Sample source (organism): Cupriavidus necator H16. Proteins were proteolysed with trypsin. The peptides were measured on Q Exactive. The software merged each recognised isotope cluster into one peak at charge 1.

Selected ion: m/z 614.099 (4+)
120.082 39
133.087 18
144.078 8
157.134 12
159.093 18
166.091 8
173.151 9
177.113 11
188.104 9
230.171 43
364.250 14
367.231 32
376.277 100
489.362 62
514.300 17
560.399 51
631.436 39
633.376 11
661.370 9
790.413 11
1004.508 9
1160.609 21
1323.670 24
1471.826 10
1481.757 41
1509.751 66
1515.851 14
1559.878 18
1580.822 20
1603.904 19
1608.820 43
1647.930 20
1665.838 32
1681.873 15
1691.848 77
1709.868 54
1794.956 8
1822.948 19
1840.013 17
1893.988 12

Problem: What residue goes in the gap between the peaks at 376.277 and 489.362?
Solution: The residue matching the gap of 113.085 is leucine or isoleucine (L/I), residue mass 113.084.

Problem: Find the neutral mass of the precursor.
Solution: Using (m/z − 1.00728) × 4, the mass is 2452.367 Da.

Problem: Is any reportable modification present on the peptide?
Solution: Yes. Present: a TMT 6/10/11-plex tag on the N-terminus and a TMT 6/10/11-plex tag on K16.

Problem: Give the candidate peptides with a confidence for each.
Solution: (tmt)-HFFEVDRYWVTLAALK(tmt)
Match confidence: confident
Other contenders: -

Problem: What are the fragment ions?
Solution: immonium F at 120.08, immonium W at 159.09, cleaved tag at 230.17, y5-NH3++ at 364.25, b1+ at 367.23, y1+ at 376.28, y2+ at 489.36, b2+ at 514.30, y3+ at 560.40, y4+ at 631.44, a3+ at 633.38, b3+ at 661.37, b4+ at 790.41, b6+ at 1004.51, b7+ at 1160.61, b8+ at 1323.67, a9+ at 1481.76, b9+ at 1509.75, a10+ at 1580.82, b10+ at 1608.82, a11+ at 1681.87, b11-H2O+ at 1691.85, b11+ at 1709.87, a12+ at 1794.96, b12+ at 1822.95, b13+ at 1893.99

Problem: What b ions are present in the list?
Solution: b1, b2, b3, b4, b6, b7, b8, b9, b10, b11, b12 and b13.

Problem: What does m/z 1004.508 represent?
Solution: m/z 1004.508 is labelled b6+, which refers to the first 6 residues (HFFEVD), charge 1+.

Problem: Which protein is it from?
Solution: Pyruvate dehydrogenase E1 component (pdhA, Q59097), residues 848 to 863.